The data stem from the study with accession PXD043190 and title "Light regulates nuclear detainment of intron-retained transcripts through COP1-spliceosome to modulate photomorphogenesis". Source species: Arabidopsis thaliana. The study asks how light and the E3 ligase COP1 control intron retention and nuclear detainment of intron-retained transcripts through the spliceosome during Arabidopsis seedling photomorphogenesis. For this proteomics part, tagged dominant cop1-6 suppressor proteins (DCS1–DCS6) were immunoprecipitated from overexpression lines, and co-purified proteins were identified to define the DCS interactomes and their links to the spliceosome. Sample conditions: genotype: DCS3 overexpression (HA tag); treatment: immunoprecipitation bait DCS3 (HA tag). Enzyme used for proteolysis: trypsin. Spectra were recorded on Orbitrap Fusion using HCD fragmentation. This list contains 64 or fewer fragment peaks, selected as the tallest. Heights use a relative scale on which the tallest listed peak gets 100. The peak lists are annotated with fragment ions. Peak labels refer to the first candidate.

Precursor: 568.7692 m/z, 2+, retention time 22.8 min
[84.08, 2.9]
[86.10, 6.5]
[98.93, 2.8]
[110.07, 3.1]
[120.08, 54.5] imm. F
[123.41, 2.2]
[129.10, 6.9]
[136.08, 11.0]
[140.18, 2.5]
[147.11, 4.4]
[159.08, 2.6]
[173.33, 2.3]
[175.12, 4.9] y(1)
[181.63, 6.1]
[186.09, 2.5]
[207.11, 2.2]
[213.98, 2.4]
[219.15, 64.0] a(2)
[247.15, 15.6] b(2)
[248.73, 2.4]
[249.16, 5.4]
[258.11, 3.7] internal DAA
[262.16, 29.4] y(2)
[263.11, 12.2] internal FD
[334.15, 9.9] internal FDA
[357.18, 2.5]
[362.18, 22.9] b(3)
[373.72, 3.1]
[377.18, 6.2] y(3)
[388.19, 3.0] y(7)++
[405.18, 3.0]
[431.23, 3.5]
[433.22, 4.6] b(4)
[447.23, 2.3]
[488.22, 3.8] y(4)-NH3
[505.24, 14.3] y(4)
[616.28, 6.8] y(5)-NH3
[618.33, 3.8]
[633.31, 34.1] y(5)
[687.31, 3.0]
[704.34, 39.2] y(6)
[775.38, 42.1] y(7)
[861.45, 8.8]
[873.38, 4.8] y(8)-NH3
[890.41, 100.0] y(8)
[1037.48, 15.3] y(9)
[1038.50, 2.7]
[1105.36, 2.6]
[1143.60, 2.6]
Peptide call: VFDAAQQDSR
Posterior probability: 99%
Elemental formula: C47H73N15O18
Intensity explained: 82%
Bonds covered: 9 of 9
Observed mass: 1135.524 Da
Residues whose order the peaks leave open: none